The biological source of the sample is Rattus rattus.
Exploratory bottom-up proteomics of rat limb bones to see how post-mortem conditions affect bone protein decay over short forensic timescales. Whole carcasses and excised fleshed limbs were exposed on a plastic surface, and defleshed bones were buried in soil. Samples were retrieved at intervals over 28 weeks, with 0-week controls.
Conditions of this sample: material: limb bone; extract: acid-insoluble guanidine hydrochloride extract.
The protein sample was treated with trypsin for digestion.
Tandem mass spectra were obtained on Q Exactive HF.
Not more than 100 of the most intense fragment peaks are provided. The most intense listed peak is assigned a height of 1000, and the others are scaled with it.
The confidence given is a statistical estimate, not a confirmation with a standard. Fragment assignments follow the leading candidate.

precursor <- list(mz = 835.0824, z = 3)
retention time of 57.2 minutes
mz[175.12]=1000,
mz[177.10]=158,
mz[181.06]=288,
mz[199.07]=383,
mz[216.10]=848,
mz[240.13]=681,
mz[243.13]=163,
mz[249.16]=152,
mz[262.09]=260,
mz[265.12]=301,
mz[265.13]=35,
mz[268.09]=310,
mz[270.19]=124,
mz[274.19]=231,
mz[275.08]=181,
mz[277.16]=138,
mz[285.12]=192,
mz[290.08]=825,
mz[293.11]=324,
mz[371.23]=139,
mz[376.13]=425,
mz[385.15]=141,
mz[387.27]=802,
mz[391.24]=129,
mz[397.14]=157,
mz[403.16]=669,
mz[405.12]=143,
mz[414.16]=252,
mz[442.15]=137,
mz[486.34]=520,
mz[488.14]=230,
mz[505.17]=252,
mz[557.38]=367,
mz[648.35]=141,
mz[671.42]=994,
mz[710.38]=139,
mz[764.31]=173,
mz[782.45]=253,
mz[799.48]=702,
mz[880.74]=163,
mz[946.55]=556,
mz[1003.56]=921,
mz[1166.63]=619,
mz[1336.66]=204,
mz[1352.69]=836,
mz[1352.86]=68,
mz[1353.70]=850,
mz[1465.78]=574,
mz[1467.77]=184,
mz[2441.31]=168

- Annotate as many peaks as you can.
  y1 +R = 175.12, y2 +V = 274.19, y3 +L = 387.27, y4 +V = 486.34, y5 +A = 557.38, y6 +N = 671.42, y7 +Q = 799.48, y8 +F = 946.55, y9 +G = 1003.56, y10 +Y = 1166.63, y11++ +E = 648.35, y12 +G = 1352.69, y13 +L = 1465.78, b2 +TN = 216.10, b3 +C(+57.02) = 376.13, b4 +E = 505.17, y7-NH3 = 782.45, b2-NH3 = 199.07, b4-NH3 = 488.14, internal EL = 243.13, internal LY-CO = 249.16, internal C(+57.02)E-CO = 262.09, internal YE-CO = 265.12, internal NC(+57.02) = 275.08, internal LY = 277.16, internal C(+57.02)E = 290.08, internal YE = 293.11, internal C(+57.02)EL-H2O = 385.15, internal C(+57.02)EL = 403.16, y12 M+1 = 1353.70

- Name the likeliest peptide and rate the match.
  TNC(+57.02)ELYEKLGEYGFQNAVLVR (high, 99%)

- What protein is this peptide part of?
  Albumin (Alb, P02770, Rattus norvegicus), residues 414 to 434.